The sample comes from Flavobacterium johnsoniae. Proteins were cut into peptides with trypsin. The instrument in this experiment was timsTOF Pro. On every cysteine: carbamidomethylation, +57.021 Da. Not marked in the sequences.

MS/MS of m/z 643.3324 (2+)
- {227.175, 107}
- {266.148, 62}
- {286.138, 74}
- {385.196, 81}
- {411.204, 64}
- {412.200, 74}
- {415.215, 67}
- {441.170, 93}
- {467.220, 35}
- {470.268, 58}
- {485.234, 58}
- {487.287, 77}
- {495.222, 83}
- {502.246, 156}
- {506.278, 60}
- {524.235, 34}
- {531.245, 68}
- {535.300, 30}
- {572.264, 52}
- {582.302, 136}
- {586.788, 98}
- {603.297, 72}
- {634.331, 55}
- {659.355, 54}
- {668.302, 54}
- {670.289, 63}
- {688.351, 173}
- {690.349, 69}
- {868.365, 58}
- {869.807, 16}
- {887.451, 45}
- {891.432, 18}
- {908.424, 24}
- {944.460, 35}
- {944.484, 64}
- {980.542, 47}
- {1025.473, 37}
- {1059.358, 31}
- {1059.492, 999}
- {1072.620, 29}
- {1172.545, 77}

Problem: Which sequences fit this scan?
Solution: LIDGAQSVSHMK (99%)

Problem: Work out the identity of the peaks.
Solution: 415.215 y3 | 502.246 y4 | 688.351 y6 | 887.451 y8 | 944.460 y9 | 1059.492 y10 | 586.788 y11++ | 227.175 b2 | 470.268 b5 | 634.331 precursor-H2O++